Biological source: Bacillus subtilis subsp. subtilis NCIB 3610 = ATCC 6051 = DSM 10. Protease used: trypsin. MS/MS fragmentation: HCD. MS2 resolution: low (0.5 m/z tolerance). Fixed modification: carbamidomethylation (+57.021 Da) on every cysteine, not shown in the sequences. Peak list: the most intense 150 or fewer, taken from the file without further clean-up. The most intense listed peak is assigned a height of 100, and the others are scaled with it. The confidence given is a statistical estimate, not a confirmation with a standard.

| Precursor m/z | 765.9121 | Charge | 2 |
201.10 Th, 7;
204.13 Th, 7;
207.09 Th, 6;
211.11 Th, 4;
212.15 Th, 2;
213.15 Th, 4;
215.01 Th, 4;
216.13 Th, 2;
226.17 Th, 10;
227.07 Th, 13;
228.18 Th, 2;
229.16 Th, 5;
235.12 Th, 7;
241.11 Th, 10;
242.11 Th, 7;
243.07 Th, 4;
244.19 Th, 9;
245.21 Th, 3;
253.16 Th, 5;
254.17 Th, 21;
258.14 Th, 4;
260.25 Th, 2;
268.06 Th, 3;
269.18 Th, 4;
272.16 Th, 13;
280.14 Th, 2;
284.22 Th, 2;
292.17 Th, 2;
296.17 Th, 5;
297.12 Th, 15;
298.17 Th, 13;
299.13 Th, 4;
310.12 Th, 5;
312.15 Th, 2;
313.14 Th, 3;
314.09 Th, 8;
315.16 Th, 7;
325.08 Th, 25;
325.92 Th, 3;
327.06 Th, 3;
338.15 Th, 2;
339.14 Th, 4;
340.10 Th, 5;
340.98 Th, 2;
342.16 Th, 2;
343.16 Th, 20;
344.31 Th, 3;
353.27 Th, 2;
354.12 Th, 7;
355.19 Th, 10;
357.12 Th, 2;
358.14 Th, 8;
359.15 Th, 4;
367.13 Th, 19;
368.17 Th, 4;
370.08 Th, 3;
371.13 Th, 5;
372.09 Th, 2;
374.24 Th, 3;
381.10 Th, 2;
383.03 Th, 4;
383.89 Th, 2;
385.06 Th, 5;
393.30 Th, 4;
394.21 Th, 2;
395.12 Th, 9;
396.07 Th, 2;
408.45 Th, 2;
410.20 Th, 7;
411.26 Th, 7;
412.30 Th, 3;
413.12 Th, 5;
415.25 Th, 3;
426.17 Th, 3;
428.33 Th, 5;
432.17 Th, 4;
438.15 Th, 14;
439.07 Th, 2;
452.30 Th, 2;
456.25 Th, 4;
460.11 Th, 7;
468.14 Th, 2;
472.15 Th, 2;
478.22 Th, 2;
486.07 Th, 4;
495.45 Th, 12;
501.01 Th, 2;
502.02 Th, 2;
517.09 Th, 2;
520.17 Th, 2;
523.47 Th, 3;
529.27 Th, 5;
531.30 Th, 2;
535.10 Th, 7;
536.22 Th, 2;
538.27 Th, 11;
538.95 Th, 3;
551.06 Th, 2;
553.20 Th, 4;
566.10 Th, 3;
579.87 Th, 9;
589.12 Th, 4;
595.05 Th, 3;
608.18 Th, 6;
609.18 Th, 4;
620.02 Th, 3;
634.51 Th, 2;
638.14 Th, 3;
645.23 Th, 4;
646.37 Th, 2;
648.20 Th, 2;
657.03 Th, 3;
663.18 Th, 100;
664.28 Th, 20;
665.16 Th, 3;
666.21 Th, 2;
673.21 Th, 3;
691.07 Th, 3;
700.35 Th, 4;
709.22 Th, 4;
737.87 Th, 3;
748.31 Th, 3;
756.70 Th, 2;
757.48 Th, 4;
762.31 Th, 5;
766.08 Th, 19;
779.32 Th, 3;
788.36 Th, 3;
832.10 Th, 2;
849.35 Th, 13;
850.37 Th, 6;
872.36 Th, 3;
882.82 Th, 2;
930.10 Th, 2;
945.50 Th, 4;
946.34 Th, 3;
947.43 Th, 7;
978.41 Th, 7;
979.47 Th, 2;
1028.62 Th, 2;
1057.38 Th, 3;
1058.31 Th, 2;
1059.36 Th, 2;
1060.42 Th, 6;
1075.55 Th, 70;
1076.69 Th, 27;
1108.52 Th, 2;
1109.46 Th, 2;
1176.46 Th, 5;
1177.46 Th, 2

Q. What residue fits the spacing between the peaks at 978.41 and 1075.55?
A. Peak-to-peak difference 97.14; matches proline (P), residue mass 97.05.

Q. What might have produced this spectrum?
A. IALGTPESVPAGAYGK, 0.98

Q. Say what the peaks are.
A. 204.13 = y2; 367.13 = y3; 438.15 = y4; 663.18 = y7; 849.35 = y9; 978.41 = y10; 1075.55 = y11; 538.27 = y11^2; 298.17 = b3; 355.19 = b4; 456.25 = b5; 553.20 = b6; 478.22 = y5-17; 579.87 = y12-18^2; 280.14 = b3-18; 947.43 = b10-18; 368.17 = y3 13C; 439.07 = y4 13C; 979.47 = y10 13C; 1076.69 = y11 13C

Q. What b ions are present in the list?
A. b3, b4, b5 and b6.